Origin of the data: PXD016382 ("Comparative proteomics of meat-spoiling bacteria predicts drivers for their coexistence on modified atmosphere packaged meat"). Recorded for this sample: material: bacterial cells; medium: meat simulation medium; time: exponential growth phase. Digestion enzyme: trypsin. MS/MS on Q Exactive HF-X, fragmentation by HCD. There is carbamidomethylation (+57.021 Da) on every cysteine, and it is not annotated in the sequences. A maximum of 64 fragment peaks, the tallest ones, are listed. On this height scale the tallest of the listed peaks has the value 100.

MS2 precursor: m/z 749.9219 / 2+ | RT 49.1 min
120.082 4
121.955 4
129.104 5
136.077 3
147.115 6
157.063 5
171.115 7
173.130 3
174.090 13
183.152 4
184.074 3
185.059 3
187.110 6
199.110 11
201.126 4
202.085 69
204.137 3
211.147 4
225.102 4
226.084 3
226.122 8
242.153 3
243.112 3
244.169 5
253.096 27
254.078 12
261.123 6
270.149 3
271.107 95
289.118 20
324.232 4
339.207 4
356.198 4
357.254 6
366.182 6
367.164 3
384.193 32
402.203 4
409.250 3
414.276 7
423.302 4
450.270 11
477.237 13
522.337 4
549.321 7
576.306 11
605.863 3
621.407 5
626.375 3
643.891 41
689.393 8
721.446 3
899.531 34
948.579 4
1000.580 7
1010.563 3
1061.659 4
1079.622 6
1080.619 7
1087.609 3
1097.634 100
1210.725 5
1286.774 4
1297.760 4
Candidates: {"NSSLPTPLLVNSEK": "almost certain, 99%"}
Modifications: none; Chemical formula: C65H111N17O23; Precursor error: +16.9 ppm; Share of listed intensity explained: 74%; Bonds covered: 9 of 13; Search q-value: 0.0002; Protein match: Acetamidase/formamidase family protein (RAK27_07005, A0AAW9JT11); Residues: 212-225; Taxon: Carnobacterium maltaromaticum; Residues the ladder does not order: N1-S2, P7-L8, N11-E13
Fragment annotation:
120.082 4 unknown
121.955 4 unknown
129.104 5 y(1)-H2O
136.077 3 unknown
147.115 6 y(1)
157.063 5 unknown
171.115 7 int PT-CO
173.130 3 int SL-CO
174.090 13 a(2)
183.152 4 int LP-CO
184.074 3 b(2)-H2O
185.059 3 b(2)-NH3
187.110 6 unknown
199.110 11 int PT
201.126 4 int SL
202.085 69 b(2)
204.137 3 unknown
211.147 4 int LP
225.102 4 unknown
226.084 3 unknown
226.122 8 unknown
242.153 3 unknown
243.112 3 unknown
244.169 5 unknown
253.096 27 unknown
254.078 12 unknown
261.123 6 a(3)
270.149 3 unknown
271.107 95 b(3)-H2O
289.118 20 b(3)
324.232 4 int PLL
339.207 4 unknown
356.198 4 unknown
357.254 6 unknown
366.182 6 unknown
367.164 3 unknown
384.193 32 b(4)-H2O
402.203 4 b(4)
409.250 3 int LPTP
414.276 7 unknown
423.302 4 int PLLV
450.270 11 y(8) 2+
477.237 13 y(4)
522.337 4 int PTPLL
549.321 7 y(10) 2+
576.306 11 y(5)
605.863 3 y(11) 2+
621.407 5 int PTPLLV
626.375 3 unknown
643.891 41 unknown
689.393 8 y(6)
721.446 3 unknown
899.531 34 y(8)
948.579 4 unknown
1000.580 7 y(9)
1010.563 3 unknown
1061.659 4 unknown
1079.622 6 y(10)-H2O
1080.619 7 y(10)-H2O isotope
1087.609 3 unknown
1097.634 100 y(10)
1210.725 5 y(11)
1286.774 4 unknown
1297.760 4 y(12)